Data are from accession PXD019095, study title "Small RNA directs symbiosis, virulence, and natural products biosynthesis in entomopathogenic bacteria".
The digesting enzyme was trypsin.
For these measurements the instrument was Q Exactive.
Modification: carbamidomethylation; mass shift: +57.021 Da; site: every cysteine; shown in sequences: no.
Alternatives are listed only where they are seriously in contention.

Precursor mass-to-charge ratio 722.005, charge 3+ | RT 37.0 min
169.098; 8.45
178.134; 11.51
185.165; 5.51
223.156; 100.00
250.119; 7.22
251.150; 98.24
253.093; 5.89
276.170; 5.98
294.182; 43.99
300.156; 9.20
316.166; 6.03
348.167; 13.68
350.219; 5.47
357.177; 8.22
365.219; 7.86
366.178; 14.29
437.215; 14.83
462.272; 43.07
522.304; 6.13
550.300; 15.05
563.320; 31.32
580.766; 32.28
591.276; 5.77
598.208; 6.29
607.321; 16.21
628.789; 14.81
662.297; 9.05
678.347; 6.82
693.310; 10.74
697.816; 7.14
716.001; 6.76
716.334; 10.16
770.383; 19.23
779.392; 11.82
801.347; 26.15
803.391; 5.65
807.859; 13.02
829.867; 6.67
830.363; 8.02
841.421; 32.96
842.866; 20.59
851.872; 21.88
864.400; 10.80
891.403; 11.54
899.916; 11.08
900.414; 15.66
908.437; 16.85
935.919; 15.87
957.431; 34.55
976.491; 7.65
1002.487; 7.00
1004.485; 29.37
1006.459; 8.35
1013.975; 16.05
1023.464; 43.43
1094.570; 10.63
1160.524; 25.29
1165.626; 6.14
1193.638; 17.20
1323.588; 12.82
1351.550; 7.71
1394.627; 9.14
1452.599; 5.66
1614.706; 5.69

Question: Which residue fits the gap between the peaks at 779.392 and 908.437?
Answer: The observed gap, 129.045, agrees with the residue mass of glutamate (E), 129.043.

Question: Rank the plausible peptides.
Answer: HLDALGYAYHDETDTPAFK, 0.99

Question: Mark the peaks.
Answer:
PA internal	169.098
a(2)	223.156
b(2)	251.150
HD internal	253.093
y(2)-H2O	276.170
y(2)	294.182
LDA internal	300.156
PAF internal	316.166
b(3)-H2O	348.167
DALG internal	357.177
y(3)	365.219
b(3)	366.178
b(4)	437.215
y(4)	462.272
a(5)	522.304
b(5)	550.300
y(5)	563.320
y(10)(2+)	580.766
b(6)	607.321
b(11)(2+)	628.789
y(11)(2+)	662.297
y(6)	678.347
b(12)(2+)	693.310
y(12)(2+)	697.816
prec-H2O(3+)	716.001
prec-NH3(3+)	716.334
b(7)	770.383
y(7)	779.392
b(14)(2+)	801.347
y(14)(2+)	807.859
b(8)	841.421
b(15)-H2O(2+)	842.866
b(15)(2+)	851.872
y(15)(2+)	864.400
y(8)-NH3	891.403
y(16)(2+)	899.916
y(16)(2+) isotope	900.414
y(8)	908.437
b(17)(2+)	935.919
y(17)(2+)	957.431
a(9)	976.491
b(9)	1004.485
y(18)(2+)	1013.975
y(9)	1023.464
y(10)	1160.524
y(11)	1323.588
y(12)	1394.627
y(14)	1614.706

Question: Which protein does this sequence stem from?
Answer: L-threonine dehydratase (ilvA, A0A6L9JRY6), residues 493 to 511.

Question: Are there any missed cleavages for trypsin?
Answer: None.

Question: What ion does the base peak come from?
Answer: m/z 223.156 is labelled a(2), which refers to the first 2 residues (HL), charge 1+, minus CO.